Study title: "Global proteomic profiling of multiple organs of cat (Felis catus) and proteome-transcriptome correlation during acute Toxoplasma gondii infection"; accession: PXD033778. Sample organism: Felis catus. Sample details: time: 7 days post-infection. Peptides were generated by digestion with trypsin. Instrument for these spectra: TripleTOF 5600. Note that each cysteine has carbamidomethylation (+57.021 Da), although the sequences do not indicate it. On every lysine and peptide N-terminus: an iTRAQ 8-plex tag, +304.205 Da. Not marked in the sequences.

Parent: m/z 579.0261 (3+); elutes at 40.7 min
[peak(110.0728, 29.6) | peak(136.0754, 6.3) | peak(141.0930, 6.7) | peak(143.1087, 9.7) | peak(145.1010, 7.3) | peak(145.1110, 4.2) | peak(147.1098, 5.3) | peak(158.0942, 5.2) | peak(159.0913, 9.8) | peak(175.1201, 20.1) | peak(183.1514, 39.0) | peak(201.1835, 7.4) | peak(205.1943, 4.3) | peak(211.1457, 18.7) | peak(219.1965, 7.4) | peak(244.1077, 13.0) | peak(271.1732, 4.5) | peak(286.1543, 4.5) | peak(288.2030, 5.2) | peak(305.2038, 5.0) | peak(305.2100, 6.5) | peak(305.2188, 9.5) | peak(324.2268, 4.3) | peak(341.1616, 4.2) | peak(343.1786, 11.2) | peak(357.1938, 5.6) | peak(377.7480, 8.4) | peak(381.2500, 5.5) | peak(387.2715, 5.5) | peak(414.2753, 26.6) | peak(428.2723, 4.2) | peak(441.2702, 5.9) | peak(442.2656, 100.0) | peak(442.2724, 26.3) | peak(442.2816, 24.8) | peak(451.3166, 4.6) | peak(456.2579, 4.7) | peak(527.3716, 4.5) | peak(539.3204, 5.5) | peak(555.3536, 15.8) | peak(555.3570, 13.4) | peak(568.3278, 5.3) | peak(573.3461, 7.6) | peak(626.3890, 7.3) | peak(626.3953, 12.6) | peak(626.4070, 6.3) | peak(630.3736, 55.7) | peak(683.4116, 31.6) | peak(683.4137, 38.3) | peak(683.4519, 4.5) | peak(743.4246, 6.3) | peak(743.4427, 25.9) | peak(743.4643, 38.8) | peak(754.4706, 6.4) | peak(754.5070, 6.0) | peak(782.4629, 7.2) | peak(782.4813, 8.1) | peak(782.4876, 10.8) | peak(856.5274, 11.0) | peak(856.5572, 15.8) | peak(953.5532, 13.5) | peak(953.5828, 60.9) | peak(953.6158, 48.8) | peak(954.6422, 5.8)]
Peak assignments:
- 175.1201: y(1)
- 288.2030: y(2)
- 387.2715: y(3)
- 573.3461: y(4)
- 630.3736: y(5)
- 743.4643: y(6)
- 856.5274: y(7)
- 953.5828: y(8)
- 555.3536: y(10) 2+
- 442.2724: b(1)
- 555.3570: b(2)
- 626.3953: b(3)
- 683.4137: b(4)
- 782.4813: b(5)
- 158.0942: y(1)-NH3
- 271.1732: y(2)-NH3
- 414.2753: a(1)
- 183.1514: internal-PL-CO
- 211.1457: internal-PL
- 244.1077: internal-GW
- 286.1543: internal-WV
- 324.2268: internal-PLI
- 343.1786: internal-GWV
- 357.1938: internal-IGW
- 381.2500: internal-PLIG
- 456.2579: internal-IGWV
- 110.0728: imm(H)
- 159.0913: imm(W)
Best candidate: HLAGVPLIGWVLR (confidence 0.99)
Mods: only the fixed ones | Elemental formula: C76[13C]7H135N22[15N]O17 | Monoisotopic mass: 1734.0611 Da | Error: -2.7 ppm | Explained intensity: 53% | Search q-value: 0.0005 | Residues the ladder does not order: none